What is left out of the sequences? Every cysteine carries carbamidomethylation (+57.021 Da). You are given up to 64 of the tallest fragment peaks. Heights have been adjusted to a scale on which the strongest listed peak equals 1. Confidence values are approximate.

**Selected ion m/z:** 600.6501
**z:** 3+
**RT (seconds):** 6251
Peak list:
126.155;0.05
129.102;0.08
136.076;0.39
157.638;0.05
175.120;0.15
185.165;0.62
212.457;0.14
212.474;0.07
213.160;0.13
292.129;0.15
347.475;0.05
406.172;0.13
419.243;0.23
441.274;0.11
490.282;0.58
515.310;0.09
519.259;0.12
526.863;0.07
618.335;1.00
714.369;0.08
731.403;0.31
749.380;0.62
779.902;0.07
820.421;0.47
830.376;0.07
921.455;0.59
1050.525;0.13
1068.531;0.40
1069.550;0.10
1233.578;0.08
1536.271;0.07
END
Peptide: LVYQNIFTAMQAMIR isolated at M+1 90%
Modified residues: none
Calculated mass: 1797.9270 Da
Measured neutral mass: 1798.928 Da (M+1 peak)
Peak labels: {"136.08": "imm Y", "175.12": "y1", "185.17": "a2", "213.16": "b2", "292.13": "YQ internal", "406.17": "YQN internal", "419.24": "y3", "490.28": "y4", "519.26": "YQNI internal", "618.34": "b5", "731.40": "b6", "749.38": "y6", "820.42": "y7", "921.46": "y8", "1050.53": "y9-H2O", "1068.53": "y9"}

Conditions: organism=Homo sapiens. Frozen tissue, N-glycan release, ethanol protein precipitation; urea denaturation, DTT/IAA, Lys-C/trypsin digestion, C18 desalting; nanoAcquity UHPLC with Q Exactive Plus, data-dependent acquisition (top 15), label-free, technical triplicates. Experimental condition: material: lung tissue; clinical group: lung adenocarcinoma tumor; method: nanoLC-MS/MS, Q Exactive Plus, data-dependent, label-free. Peptides were produced with trypsin as the protease. Peptides were fragmented with HCD.